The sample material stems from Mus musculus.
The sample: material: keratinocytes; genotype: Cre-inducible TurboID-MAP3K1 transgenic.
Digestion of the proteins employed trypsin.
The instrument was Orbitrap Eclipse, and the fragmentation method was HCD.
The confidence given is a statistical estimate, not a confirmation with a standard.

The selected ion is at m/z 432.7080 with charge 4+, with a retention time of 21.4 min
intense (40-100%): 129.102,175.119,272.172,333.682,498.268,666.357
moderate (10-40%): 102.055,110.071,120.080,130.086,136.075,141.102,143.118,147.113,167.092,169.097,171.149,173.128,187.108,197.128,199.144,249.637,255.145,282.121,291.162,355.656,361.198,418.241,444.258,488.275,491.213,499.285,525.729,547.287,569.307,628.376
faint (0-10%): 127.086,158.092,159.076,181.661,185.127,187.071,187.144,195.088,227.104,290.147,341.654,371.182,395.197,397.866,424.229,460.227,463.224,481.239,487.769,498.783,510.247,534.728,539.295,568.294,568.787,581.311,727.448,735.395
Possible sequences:
* H[+57.0215]SQYHVDGSLEKDR [weak, 60%]
* [+57.0215]-HSQYHVDGSLEKDR [very weak, 25%]
The site of the modification is ambiguous.
Organism: Mus musculus
Annotated peaks for the leading candidate: 175.12 y1 | 136.08 immonium Y | 110.07 immonium H | 167.09 a1 | 355.66 b5²⁺ | 547.29 y4 | 525.73 b9-H2O²⁺ | 418.24 y3 | 282.12 b2 | 491.21 b8²⁺ | 102.06 immonium E | 158.09 y1-NH3 | 290.15 y2 | 534.73 b9²⁺ | 460.23 y8²⁺